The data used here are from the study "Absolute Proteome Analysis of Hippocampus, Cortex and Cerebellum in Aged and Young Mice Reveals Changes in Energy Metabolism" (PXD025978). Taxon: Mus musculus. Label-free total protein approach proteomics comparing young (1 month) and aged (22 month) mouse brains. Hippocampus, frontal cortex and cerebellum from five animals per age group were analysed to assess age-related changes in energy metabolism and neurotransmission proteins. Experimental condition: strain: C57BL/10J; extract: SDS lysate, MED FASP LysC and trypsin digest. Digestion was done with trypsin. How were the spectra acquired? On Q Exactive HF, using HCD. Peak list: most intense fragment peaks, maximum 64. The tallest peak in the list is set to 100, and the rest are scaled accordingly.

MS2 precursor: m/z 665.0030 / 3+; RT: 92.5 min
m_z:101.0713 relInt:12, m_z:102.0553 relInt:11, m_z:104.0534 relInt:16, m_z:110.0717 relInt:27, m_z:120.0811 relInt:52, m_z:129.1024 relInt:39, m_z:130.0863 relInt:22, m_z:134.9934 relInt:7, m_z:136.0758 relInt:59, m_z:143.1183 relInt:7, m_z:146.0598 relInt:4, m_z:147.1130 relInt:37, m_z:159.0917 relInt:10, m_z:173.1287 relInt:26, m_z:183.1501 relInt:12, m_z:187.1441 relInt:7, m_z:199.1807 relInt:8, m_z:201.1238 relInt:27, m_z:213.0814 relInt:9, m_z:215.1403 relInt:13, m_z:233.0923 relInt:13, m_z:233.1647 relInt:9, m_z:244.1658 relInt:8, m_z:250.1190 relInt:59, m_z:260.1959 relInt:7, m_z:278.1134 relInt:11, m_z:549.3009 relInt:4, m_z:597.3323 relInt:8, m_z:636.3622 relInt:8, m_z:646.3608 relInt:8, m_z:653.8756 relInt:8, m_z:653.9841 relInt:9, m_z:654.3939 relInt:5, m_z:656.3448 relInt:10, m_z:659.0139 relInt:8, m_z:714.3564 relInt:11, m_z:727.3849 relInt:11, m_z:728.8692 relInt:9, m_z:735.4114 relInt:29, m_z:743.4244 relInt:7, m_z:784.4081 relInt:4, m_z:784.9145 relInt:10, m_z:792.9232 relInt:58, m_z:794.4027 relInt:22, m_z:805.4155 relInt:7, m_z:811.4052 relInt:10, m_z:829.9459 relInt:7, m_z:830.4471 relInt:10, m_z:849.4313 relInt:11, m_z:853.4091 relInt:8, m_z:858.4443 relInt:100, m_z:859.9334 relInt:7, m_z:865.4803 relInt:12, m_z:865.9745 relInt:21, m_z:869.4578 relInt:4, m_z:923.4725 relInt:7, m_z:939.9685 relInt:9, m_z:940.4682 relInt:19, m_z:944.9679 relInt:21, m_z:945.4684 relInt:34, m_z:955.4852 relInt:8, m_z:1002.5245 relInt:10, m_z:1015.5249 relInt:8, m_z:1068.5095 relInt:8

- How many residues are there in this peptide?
  The peptide is 15 residues long.

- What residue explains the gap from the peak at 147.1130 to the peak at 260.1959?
  The residue matching the gap of 113.0829 is leucine or isoleucine (L/I), residue mass 113.0841.

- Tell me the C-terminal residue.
  Lysine (K)

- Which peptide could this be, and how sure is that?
  NYMDYLSRLYEREIK
Probability: 0.99

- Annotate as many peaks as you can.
  y13²⁺ at 858.44, Imm-Y at 136.08, a2 at 250.12, y12²⁺ at 792.92, y1-H2O at 129.10, y1 at 147.11, y11²⁺ at 735.41, internal LS at 201.12, internal LS-CO at 173.13, y1-NH3 at 130.09, y14²⁺+i at 940.47, Imm-M at 104.05, Imm-E at 102.06, y13-H2O²⁺ at 849.43, b2 at 278.11, y14²⁺ at 939.97, y10²⁺ at 653.88, y9²⁺ at 597.33, y2 at 260.20, y12-NH3²⁺ at 784.41

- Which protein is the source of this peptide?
  Exocyst complex component 1 (Exoc1, Q8R3S6), residues 409 to 423.

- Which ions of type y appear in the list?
  y1, y2, y9, y10, y11, y12, y13 and y14.

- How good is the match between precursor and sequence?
  The calculated value is m/z 664.9998, and the resulting error is +4.8 ppm.